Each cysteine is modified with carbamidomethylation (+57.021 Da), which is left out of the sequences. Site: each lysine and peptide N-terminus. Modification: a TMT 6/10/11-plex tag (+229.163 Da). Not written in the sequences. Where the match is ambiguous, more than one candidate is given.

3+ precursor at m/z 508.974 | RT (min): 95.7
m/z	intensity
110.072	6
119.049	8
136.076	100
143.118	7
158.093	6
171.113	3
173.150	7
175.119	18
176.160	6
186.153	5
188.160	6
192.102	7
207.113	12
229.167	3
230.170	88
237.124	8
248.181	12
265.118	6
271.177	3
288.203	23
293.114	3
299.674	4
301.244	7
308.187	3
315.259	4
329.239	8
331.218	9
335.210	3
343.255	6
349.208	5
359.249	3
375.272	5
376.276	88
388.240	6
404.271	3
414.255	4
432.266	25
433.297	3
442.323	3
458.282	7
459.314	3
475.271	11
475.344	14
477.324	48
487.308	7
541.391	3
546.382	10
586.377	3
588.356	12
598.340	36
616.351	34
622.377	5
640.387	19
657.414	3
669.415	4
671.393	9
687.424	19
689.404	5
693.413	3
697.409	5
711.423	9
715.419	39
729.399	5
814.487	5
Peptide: TTPSVVAYTK
Probability: 99%
Competing matches: none
Theoretical neutral mass: 1523.8965 Da; Share of listed intensity explained: 67%; Bond coverage: 8 of 9; Protein: Chaperone protein dnaK (dnaK, Q4G366); Position in protein: 35-44; Neutral mass: 1523.900 Da; Order not fixed by the main ion series: P3-S4
Peak labels: y1 +K = 376.276 | y2 +T = 477.324 | y3 +Y = 640.387 | y4 +A = 711.423 | b1 +T = 331.218 | b2 +T = 432.266 | b4 +PS = 616.351 | b5 +V = 715.419 | b6 +V = 814.487 | y1-17 = 359.249 | y2-18 = 459.314 | y3-18 = 622.377 | y4-18 = 693.413 | b2-18 = 414.255 | b4-18 = 598.340 | b5-18 = 697.409 | a2 = 404.271 | a5 = 687.424 | VA-28 internal = 143.118 | VA internal = 171.113 | YT-28 internal = 237.124 | YT internal = 265.118 | immonium Y = 136.076 | intact tag = 230.170
Likely also present: SGTLTYEAVK [z=3] - b3 = 475.271 | y2 = 475.344 | y3 = 546.382 | b4 = 588.356 | b5 = 689.404

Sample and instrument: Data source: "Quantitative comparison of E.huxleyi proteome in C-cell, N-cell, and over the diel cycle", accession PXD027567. The sample comes from Emiliania huxleyi. Enzymatic digestion was performed using trypsin. Acquisition details: instrument Q Exactive HF, fragmentation HCD.